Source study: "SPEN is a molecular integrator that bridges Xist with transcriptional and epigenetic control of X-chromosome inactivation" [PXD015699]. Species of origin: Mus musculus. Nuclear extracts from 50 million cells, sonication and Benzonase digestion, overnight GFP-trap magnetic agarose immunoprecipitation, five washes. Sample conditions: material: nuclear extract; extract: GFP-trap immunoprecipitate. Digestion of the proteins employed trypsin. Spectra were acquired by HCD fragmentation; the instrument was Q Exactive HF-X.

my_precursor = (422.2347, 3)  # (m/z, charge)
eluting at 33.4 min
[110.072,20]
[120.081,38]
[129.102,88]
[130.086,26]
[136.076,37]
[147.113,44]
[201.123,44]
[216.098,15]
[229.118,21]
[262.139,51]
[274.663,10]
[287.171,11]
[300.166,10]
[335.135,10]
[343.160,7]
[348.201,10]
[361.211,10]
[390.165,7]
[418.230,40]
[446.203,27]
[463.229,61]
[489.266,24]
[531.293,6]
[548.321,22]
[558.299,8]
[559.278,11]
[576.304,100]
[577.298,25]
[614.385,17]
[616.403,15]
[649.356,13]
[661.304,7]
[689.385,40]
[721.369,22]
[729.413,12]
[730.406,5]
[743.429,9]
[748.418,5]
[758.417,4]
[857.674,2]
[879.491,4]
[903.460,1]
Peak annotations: 147.113 is y1+ +K, 262.139 is y2+ +D, 361.211 is y3+ +V, 418.230 is y4+ +G, 489.266 is y5+ +A, 300.166 is b3+ +KGN, 463.229 is b4+ +Y, 129.102 is y1-H2O+, 130.086 is y1-NH3+, 446.203 is b4-NH3+, 558.299 is b5-H2O+, 758.417 is b7-H2O+, 201.123 is LS internal, 216.098 is SAG internal, 335.135 is GNY internal, 343.160 is AGVD internal, 136.076 is immonium Y
Possible sequences: {"KGNYILSAGVDK": "99%"}
Modified residues: none | Chemical formula: C56H93N15O18 | Precursor mass error: -0.0 ppm | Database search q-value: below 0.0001 | Protein: F-box-like/WD repeat-containing protein TBL1X (Tbl1x, Q9QXE7) | Location: 290-301 | Order not shown by the fragments: K1-N3, I5-S7